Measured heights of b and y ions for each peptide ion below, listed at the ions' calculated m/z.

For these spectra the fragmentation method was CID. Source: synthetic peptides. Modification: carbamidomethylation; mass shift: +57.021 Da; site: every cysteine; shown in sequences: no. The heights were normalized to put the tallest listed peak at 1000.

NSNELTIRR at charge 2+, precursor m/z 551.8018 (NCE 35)
Ion at 175.119, int. 672 (y1)
Ion at 202.082, int. 266 (b2)
Ion at 273.180, int. 24 (y4++)
Ion at 316.125, int. 110 (b3)
Ion at 329.722, int. 931 (y5++)
Ion at 331.220, int. 171 (y2)
Ion at 394.243, int. 224 (y6++)
Ion at 444.304, int. 163 (y3)
Ion at 445.168, int. 428 (b4)
Ion at 451.264, int. 478 (y7++)
Ion at 464.746, int. 42 (b8++)
Ion at 494.780, int. 711 (y8++)
Ion at 545.352, int. 110 (y4)
Ion at 558.252, int. 32 (b5)
Ion at 658.436, int. 473 (y5)
Ion at 659.299, int. 194 (b6)
Ion at 772.384, int. 24 (b7)
Ion at 787.478, int. 71 (y6)
Ion at 901.521, int. 72 (y7)
Ion at 928.485, int. 1000 (b8)
Ion at 988.553, int. 5 (y8)

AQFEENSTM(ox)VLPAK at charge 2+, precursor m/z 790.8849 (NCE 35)
Ion at 315.203, int. 903 (y3)
Ion at 347.171, int. 45 (b3)
Ion at 388.223, int. 7 (y7++)
Ion at 428.287, int. 310 (y4)
Ion at 476.214, int. 51 (b4)
Ion at 527.355, int. 84 (y5)
Ion at 553.282, int. 5 (y10++)
Ion at 605.257, int. 62 (b5)
Ion at 617.803, int. 5 (y11++)
Ion at 674.391, int. 68 (y6)
Ion at 719.299, int. 68 (b6)
Ion at 755.366, int. 18 (y13++)
Ion at 775.438, int. 98 (y7)
Ion at 806.332, int. 29 (b7)
Ion at 862.470, int. 140 (y8)
Ion at 907.379, int. 18 (b8)
Ion at 976.513, int. 225 (y9)
Ion at 1054.415, int. 45 (b9)
Ion at 1105.556, int. 209 (y10)
Ion at 1153.483, int. 232 (b10)
Ion at 1234.598, int. 147 (y11)
Ion at 1266.567, int. 1000 (b11)
Ion at 1363.620, int. 23 (b12)
Ion at 1381.667, int. 213 (y12)
Ion at 1434.657, int. 48 (b13)

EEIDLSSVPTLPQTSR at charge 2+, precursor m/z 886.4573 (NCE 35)
Ion at 259.092, int. 2 (b2)
Ion at 262.151, int. 1 (y2)
Ion at 363.199, int. 3 (y3)
Ion at 372.177, int. 4 (b3)
Ion at 450.251, int. 1 (y8++)
Ion at 487.203, int. 12 (b4)
Ion at 491.257, int. 2 (y4)
Ion at 543.301, int. 1 (y10++)
Ion at 588.310, int. 292 (y5)
Ion at 600.288, int. 21 (b5)
Ion at 643.359, int. 5 (y12++)
Ion at 687.320, int. 15 (b6)
Ion at 701.394, int. 20 (y6)
Ion at 757.415, int. 9 (y14++)
Ion at 774.352, int. 19 (b7)
Ion at 802.442, int. 9 (y7)
Ion at 873.420, int. 224 (b8)
Ion at 899.495, int. 1000 (y8)
Ion at 970.473, int. 1 (b9)
Ion at 998.563, int. 59 (y9)
Ion at 1071.520, int. 5 (b10)
Ion at 1085.595, int. 50 (y10)
Ion at 1172.627, int. 61 (y11)
Ion at 1184.604, int. 51 (b11)
Ion at 1281.657, int. 1 (b12)
Ion at 1285.711, int. 10 (y12)
Ion at 1400.738, int. 8 (y13)
Ion at 1409.716, int. 3 (b13)
Ion at 1510.764, int. 2 (b14)
Ion at 1513.822, int. 1 (y14)
Ion at 1597.796, int. 2 (b15)
Ion at 1642.865, int. 1 (y15)

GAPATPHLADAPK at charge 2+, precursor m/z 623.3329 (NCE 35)
Ion at 226.119, int. 12 (b3)
Ion at 244.166, int. 19 (y2)
Ion at 297.156, int. 19 (b4)
Ion at 307.679, int. 2 (y6++)
Ion at 315.203, int. 80 (y3)
Ion at 373.203, int. 7 (b8++)
Ion at 376.208, int. 17 (y7++)
Ion at 398.203, int. 79 (b5)
Ion at 424.735, int. 10 (y8++)
Ion at 430.230, int. 13 (y4)
Ion at 466.235, int. 11 (b10++)
Ion at 475.259, int. 27 (y9++)
Ion at 495.256, int. 3 (b6)
Ion at 501.267, int. 17 (y5)
Ion at 550.280, int. 183 (b12++)
Ion at 559.304, int. 1000 (y11++)
Ion at 614.351, int. 356 (y6)
Ion at 632.315, int. 2 (b7)
Ion at 745.399, int. 19 (b8)
Ion at 751.410, int. 21 (y7)
Ion at 816.436, int. 12 (b9)
Ion at 848.462, int. 339 (y8)
Ion at 931.463, int. 112 (b10)
Ion at 949.510, int. 75 (y9)
Ion at 1002.500, int. 31 (b11)
Ion at 1020.547, int. 19 (y10)
Ion at 1099.553, int. 4 (b12)
Ion at 1117.600, int. 12 (y11)

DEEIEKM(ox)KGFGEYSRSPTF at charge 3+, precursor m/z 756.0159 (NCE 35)
Ion at 245.077, int. 316 (b2)
Ion at 267.134, int. 29 (y2)
Ion at 304.164, int. 7 (y5++)
Ion at 364.187, int. 73 (y3)
Ion at 374.119, int. 597 (b3)
Ion at 429.211, int. 37 (y7++)
Ion at 446.192, int. 7 (b7++)
Ion at 451.219, int. 89 (y4)
Ion at 487.203, int. 147 (b4)
Ion at 493.733, int. 18 (y8++)
Ion at 510.239, int. 32 (b8++)
Ion at 522.243, int. 35 (y9++)
Ion at 538.750, int. 61 (b9++)
Ion at 595.777, int. 54 (y10++)
Ion at 607.320, int. 187 (y5)
Ion at 612.284, int. 82 (b10++)
Ion at 616.246, int. 166 (b5)
Ion at 624.288, int. 81 (y11++)
Ion at 688.336, int. 138 (y12++)
Ion at 694.352, int. 599 (y6)
Ion at 705.316, int. 172 (b12++)
Ion at 744.341, int. 188 (b6)
Ion at 761.853, int. 81 (y13++)
Ion at 786.848, int. 64 (b13++)
Ion at 825.901, int. 733 (y14++)
Ion at 830.364, int. 67 (b14++)
Ion at 857.415, int. 855 (y7)
Ion at 890.422, int. 1000 (y15++)
Ion at 891.376, int. 395 (b7)
Ion at 908.415, int. 223 (b15++)
Ion at 946.964, int. 674 (y16++)
Ion at 951.931, int. 197 (b16++)
Ion at 986.458, int. 236 (y8)
Ion at 1000.457, int. 25 (b17++)
Ion at 1011.485, int. 400 (y17++)
Ion at 1019.471, int. 251 (b8)
Ion at 1043.479, int. 789 (y9)
Ion at 1050.981, int. 271 (b18++)
Ion at 1076.493, int. 26 (b9)
Ion at 1190.548, int. 144 (y10)
Ion at 1223.561, int. 14 (b10)
Ion at 1247.569, int. 245 (y11)
Ion at 1280.583, int. 4 (b11)
Ion at 1375.664, int. 17 (y12)
Ion at 1409.625, int. 6 (b12)
Ion at 1522.699, int. 6 (y13)
Ion at 1572.689, int. 1 (b13)
Ion at 1650.794, int. 1 (y14)
Ion at 1659.721, int. 2 (b14)
Ion at 1779.837, int. 1 (y15)

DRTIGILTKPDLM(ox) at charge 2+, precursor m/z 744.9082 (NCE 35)
Ion at 272.135, int. 10 (b2)
Ion at 279.137, int. 113 (y2)
Ion at 373.183, int. 21 (b3)
Ion at 385.232, int. 3 (b7++)
Ion at 394.164, int. 12 (y3)
Ion at 417.225, int. 4 (y7++)
Ion at 473.768, int. 8 (y8++)
Ion at 486.267, int. 36 (b4)
Ion at 491.217, int. 530 (y4)
Ion at 502.278, int. 2 (y9++)
Ion at 543.289, int. 43 (b5)
Ion at 548.330, int. 50 (b10++)
Ion at 605.843, int. 302 (b11++)
Ion at 609.344, int. 6 (y11++)
Ion at 619.312, int. 100 (y5)
Ion at 656.373, int. 356 (b6)
Ion at 662.385, int. 110 (b12++)
Ion at 687.395, int. 627 (y12++)
Ion at 720.360, int. 92 (y6)
Ion at 769.457, int. 254 (b7)
Ion at 833.444, int. 154 (y7)
Ion at 870.504, int. 214 (b8)
Ion at 946.528, int. 13 (y8)
Ion at 998.599, int. 1000 (b9)
Ion at 1003.549, int. 43 (y9)
Ion at 1095.652, int. 17 (b10)
Ion at 1116.633, int. 13 (y10)
Ion at 1210.679, int. 176 (b11)
Ion at 1217.681, int. 21 (y11)
Ion at 1323.763, int. 18 (b12)

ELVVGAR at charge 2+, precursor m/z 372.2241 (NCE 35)
Ion at 175.119, int. 67 (y1)
Ion at 243.134, int. 52 (b2)
Ion at 246.156, int. 39 (y2)
Ion at 251.161, int. 104 (y5++)
Ion at 303.178, int. 1000 (y3)
Ion at 307.703, int. 2 (y6++)
Ion at 342.202, int. 44 (b3)
Ion at 402.246, int. 424 (y4)
Ion at 441.271, int. 17 (b4)
Ion at 498.292, int. 2 (b5)
Ion at 501.314, int. 120 (y5)
Ion at 569.329, int. 4 (b6)
Ion at 614.398, int. 2 (y6)

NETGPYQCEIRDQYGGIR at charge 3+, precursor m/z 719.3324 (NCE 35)
Ion at 244.093, int. 652 (b2)
Ion at 283.158, int. 344 (y5++)
Ion at 288.203, int. 15 (y2)
Ion at 345.140, int. 389 (b3)
Ion at 345.224, int. 389 (y3)
Ion at 347.188, int. 6 (y6++)
Ion at 402.162, int. 316 (b4)
Ion at 402.246, int. 316 (y4)
Ion at 482.752, int. 458 (y8++)
Ion at 499.215, int. 26 (b5)
Ion at 539.294, int. 422 (y9++)
Ion at 565.309, int. 189 (y5)
Ion at 603.815, int. 186 (y10++)
Ion at 662.278, int. 81 (b6)
Ion at 683.830, int. 1000 (y11++)
Ion at 693.368, int. 357 (y6)
Ion at 732.315, int. 60 (b12++)
Ion at 747.860, int. 497 (y12++)
Ion at 790.337, int. 93 (b7)
Ion at 796.344, int. 120 (b13++)
Ion at 808.395, int. 75 (y7)
Ion at 829.391, int. 92 (y13++)
Ion at 934.897, int. 30 (b16++)
Ion at 950.367, int. 46 (b8)
Ion at 964.496, int. 6 (y8)
Ion at 1021.473, int. 33 (y17++)
Ion at 1079.410, int. 26 (b9)
Ion at 1192.494, int. 51 (b10)

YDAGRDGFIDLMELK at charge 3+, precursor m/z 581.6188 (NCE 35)
Ion at 195.123, int. 2 (y3++)
Ion at 260.197, int. 22 (y2)
Ion at 279.098, int. 85 (b2)
Ion at 282.132, int. 1 (b5++)
Ion at 317.186, int. 8 (y5++)
Ion at 339.646, int. 9 (b6++)
Ion at 350.135, int. 15 (b3)
Ion at 368.156, int. 7 (b7++)
Ion at 374.699, int. 6 (y6++)
Ion at 389.239, int. 21 (y3)
Ion at 407.156, int. 8 (b4)
Ion at 431.241, int. 52 (y7++)
Ion at 441.691, int. 48 (b8++)
Ion at 498.233, int. 112 (b9++)
Ion at 520.280, int. 144 (y4)
Ion at 533.286, int. 18 (y9++)
Ion at 555.746, int. 119 (b10++)
Ion at 563.257, int. 1000 (b5)
Ion at 612.288, int. 28 (b11++)
Ion at 633.364, int. 63 (y5)
Ion at 668.850, int. 7 (y11++)
Ion at 677.808, int. 18 (b12++)
Ion at 678.284, int. 14 (b6)
Ion at 697.361, int. 97 (y12++)
Ion at 732.879, int. 554 (y13++)
Ion at 735.306, int. 23 (b7)
Ion at 742.330, int. 44 (b13++)
Ion at 748.391, int. 219 (y6)
Ion at 790.393, int. 152 (y14++)
Ion at 798.872, int. 16 (b14++)
Ion at 861.475, int. 51 (y7)
Ion at 882.374, int. 72 (b8)
Ion at 995.458, int. 11 (b9)
Ion at 1008.543, int. 1 (y8)
Ion at 1065.565, int. 6 (y9)
Ion at 1110.485, int. 6 (b10)
Ion at 1223.569, int. 2 (b11)
Ion at 1336.693, int. 1 (y11)

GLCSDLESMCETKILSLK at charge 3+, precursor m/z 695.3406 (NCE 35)
Ion at 230.660, int. 1 (y4++)
Ion at 260.197, int. 3 (y2)
Ion at 287.202, int. 1 (y5++)
Ion at 331.143, int. 58 (b3)
Ion at 347.229, int. 3 (y3)
Ion at 351.250, int. 2 (y6++)
Ion at 418.175, int. 6 (b4)
Ion at 460.313, int. 8 (y4)
Ion at 466.295, int. 6 (y8++)
Ion at 533.202, int. 20 (b5)
Ion at 546.310, int. 13 (y9++)
Ion at 573.397, int. 8 (y5)
Ion at 611.830, int. 21 (y10++)
Ion at 646.286, int. 27 (b6)
Ion at 655.346, int. 127 (y11++)
Ion at 701.492, int. 3 (y6)
Ion at 719.868, int. 106 (y12++)
Ion at 756.312, int. 17 (b13++)
Ion at 775.329, int. 25 (b7)
Ion at 776.410, int. 122 (y13++)
Ion at 802.540, int. 9 (y7)
Ion at 812.854, int. 14 (b14++)
Ion at 833.923, int. 143 (y14++)
Ion at 862.361, int. 12 (b8)
Ion at 869.396, int. 21 (b15++)
Ion at 877.439, int. 677 (y15++)
Ion at 912.912, int. 17 (b16++)
Ion at 931.582, int. 7 (y8)
Ion at 957.454, int. 1000 (y16++)
Ion at 969.454, int. 6 (b17++)
Ion at 993.402, int. 6 (b9)
Ion at 1091.613, int. 3 (y9)
Ion at 1153.432, int. 1 (b10)
Ion at 1222.653, int. 1 (y10)
Ion at 1282.475, int. 1 (b11)
Ion at 1309.685, int. 1 (y11)
Ion at 1383.522, int. 1 (b12)
Ion at 1511.617, int. 1 (b13)
Ion at 1737.786, int. 1 (b15)